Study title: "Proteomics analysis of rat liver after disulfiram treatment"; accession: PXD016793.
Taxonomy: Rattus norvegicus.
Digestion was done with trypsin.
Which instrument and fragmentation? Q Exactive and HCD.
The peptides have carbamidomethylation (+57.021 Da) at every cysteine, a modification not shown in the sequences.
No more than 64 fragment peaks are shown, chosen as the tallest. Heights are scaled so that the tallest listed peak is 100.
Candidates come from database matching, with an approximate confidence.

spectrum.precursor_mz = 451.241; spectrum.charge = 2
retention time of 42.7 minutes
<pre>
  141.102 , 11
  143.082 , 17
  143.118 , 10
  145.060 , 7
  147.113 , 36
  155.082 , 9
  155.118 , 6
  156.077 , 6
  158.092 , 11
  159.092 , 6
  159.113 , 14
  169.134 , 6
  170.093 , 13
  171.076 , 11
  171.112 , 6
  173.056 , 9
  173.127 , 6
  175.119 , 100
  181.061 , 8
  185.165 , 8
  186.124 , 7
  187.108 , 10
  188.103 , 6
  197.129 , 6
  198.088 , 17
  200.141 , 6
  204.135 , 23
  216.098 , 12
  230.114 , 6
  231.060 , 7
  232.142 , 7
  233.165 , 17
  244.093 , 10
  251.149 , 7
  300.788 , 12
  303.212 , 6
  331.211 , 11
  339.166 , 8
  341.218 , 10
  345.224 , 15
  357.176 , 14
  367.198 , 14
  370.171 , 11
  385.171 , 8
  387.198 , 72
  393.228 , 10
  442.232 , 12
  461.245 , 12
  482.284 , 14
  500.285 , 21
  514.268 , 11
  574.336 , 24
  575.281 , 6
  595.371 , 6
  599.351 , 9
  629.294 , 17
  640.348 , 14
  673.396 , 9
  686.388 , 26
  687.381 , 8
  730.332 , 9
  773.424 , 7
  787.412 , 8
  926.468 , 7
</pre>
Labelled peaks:
y1+ +R	175.119
y3+ +PD	387.198
y4+ +I	500.285
y5+ +V	599.351
y6+ +S	686.388
y7+ +S	773.424
b2+ +QS	216.098
y1-NH3+	158.092
y3-NH3+	370.171
b2-H2O+	198.088
b4-NH3+	385.171
a2+	188.103
precursor-H2O++	442.232
Proposed peptide: QSSVIPDR (confidence 0.99)
Formula: C37H64N12O14 | Calculated monoisotopic mass: 900.4665 Da | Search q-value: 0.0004 | Protein: Pyridoxine-5'-phosphate oxidase (Pnpo, O88794) | Position in protein: 174-181 | Species: Rattus norvegicus | Observed mass: 900.467 Da | Order not fixed by the main ion series: P6-D7